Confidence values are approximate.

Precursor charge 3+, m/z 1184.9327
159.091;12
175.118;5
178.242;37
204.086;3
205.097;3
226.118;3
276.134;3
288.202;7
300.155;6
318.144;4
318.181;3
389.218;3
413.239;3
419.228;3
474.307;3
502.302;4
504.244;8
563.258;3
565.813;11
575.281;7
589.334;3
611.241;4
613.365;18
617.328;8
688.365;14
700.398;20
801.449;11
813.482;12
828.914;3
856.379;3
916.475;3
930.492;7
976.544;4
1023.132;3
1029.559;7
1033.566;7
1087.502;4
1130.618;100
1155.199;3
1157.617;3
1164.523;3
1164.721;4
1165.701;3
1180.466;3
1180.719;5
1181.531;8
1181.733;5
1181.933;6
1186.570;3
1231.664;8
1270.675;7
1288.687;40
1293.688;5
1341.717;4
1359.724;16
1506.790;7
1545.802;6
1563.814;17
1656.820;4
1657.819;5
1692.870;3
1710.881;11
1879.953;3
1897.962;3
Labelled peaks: y1 = 175.118 | y2 = 288.202 | y5 = 613.365 | y6 = 700.398 | y7 = 813.482 | y8 = 976.544 | y9 = 1033.566 | y10 = 1130.618 | y10^2 = 565.813 | y11 = 1231.664 | y12 = 1288.687 | y13 = 1359.724 | y14 = 1506.790 | y15 = 1563.814 | y16 = 1710.881 | b3 = 300.155 | b5 = 504.244 | b6 = 617.328 | b7 = 688.365 | b8 = 801.449 | b9 = 930.492 | b10 = 1029.559 | b11 = 1157.617 | b16 = 1656.820 | y12-18 = 1270.675 | y13-18 = 1341.717 | y15-18 = 1545.802 | y16-18 = 1692.870 | a6 = 589.334 | int FG = 205.097 | int GFA = 276.134 | int PGY = 318.144 | int FGL = 318.181 | int FGLA = 389.218 | int AIEV = 413.239 | imm(W) = 159.091 | b16+i = 1657.819
Interpretation: LADFGLAIEVQGDQQAWFGFAGTPGYLSPEVLR
Reliability: near certain, 99%
Chemical formula: C165H242N40O48
Theoretical neutral mass: 3551.7725 Da
Explained intensity: 75%
Measured neutral mass: 3551.776 Da

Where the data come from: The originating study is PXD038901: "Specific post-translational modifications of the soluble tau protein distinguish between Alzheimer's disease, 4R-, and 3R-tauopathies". Species of origin: Homo sapiens. Digest: trypsin. Which instrument and fragmentation? Orbitrap Fusion Lumos and HCD.